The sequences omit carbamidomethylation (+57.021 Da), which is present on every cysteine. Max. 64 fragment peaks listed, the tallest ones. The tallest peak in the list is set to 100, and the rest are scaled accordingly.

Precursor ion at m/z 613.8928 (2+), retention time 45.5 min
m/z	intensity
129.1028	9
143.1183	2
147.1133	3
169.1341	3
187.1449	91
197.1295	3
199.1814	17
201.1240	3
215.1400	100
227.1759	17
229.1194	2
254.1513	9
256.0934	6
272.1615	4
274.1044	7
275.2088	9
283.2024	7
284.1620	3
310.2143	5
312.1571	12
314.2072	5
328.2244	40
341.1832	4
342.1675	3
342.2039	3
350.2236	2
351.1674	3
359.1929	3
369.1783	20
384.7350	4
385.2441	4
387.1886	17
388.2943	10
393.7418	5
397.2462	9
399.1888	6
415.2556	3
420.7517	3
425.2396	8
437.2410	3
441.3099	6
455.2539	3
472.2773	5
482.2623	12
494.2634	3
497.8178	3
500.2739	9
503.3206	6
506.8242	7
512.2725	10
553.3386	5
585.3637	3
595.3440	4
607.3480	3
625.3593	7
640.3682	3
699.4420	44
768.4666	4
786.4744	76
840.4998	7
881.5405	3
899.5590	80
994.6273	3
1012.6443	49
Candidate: TLILSPVDIKK (99%)
Mods: none | Formula: C57H103N13O16 | Calculated mass: 1225.7646 Da | Precursor mass error: +5.3 ppm | Share of listed intensity explained: 80% | Protein: 40S small subunit processome assembly factor 1 (FSAF1, Q8NDD1)
Explained peaks: 129.1028 = y1-H2O+, 147.1133 = y1+, 187.1449 = a2+, 197.1295 = b2-H2O+, 199.1814 = internal LI-CO, 201.1240 = internal LS, 215.1400 = b2+, 227.1759 = internal LI, 229.1194 = internal DI, 275.2088 = y2+, 284.1620 = internal SPV, 310.2143 = b3-H2O+, 312.1571 = internal PVD, 314.2072 = internal ILS, 328.2244 = b3+, 350.2236 = y6++, 384.7350 = y7-H2O++, 388.2943 = y3+, 393.7418 = y7++, 397.2462 = internal LSPV, 399.1888 = internal SPVD, 425.2396 = internal PVDI, 441.3099 = b4+, 497.8178 = y9-H2O++, 503.3206 = y4+, 506.8242 = y9++, 553.3386 = internal PVDIK, 585.3637 = y5-NH3+, 699.4420 = y6+, 768.4666 = y7-H2O+, 786.4744 = y7+, 881.5405 = y8-H2O+, 899.5590 = y8+, 994.6273 = y9-H2O+, 1012.6443 = y9+

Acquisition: Sample from Homo sapiens. Fragmentation type: HCD.